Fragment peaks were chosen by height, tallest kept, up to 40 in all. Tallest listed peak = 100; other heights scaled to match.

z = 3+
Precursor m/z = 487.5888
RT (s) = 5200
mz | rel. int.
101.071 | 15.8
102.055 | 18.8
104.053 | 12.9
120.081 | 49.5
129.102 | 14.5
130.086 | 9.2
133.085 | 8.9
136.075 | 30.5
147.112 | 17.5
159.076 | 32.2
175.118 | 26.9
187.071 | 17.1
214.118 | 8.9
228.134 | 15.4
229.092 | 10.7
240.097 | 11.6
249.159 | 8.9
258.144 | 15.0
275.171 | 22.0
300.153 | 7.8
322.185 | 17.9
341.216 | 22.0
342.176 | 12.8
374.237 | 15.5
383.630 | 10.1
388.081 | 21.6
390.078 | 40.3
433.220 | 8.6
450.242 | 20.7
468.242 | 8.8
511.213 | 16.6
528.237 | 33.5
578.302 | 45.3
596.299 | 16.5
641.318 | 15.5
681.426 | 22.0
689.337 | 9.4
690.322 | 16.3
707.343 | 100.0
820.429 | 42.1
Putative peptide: DALNNLLEQQFR
Match confidence: 0.99
Share of listed intensity explained: 65%; From protein: Uncharacterized protein (AXG93_4456s1030, A0A176VSC7)
Assigned peaks: immonium Q = 101.071; immonium E = 102.055; immonium F = 120.081; a2 = 159.076; y1 = 175.118; b2 = 187.071; internal-LN = 228.134; internal-NN = 229.092; b3 = 300.153; y2 = 322.185; internal-NLL = 341.216; internal-LNN = 342.176; y3-NH3 = 433.220; y3 = 450.242; b5-NH3 = 511.213; b5 = 528.237; y4 = 578.302; b6 = 641.318; y5-H2O = 689.337; y5-NH3 = 690.322; y5 = 707.343; y6 = 820.429

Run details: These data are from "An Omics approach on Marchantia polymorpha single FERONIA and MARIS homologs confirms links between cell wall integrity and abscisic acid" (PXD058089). The analysed material came from Marchantia polymorpha. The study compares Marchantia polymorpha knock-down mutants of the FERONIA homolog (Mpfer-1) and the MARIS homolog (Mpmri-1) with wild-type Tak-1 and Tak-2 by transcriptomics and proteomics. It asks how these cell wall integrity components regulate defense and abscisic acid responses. Recorded for this sample: run type: fraction series; material: thallus with rhizoids; pooled conditions: Tak-1, Tak-2, Mpfer-1, Mpmri-1; extract: strong cation exchange fractionation; fraction: SCX fraction 6. Proteins were subjected to digestion with trypsin. Mass spectrometer: Q Exactive Plus. Fragmentation method: HCD.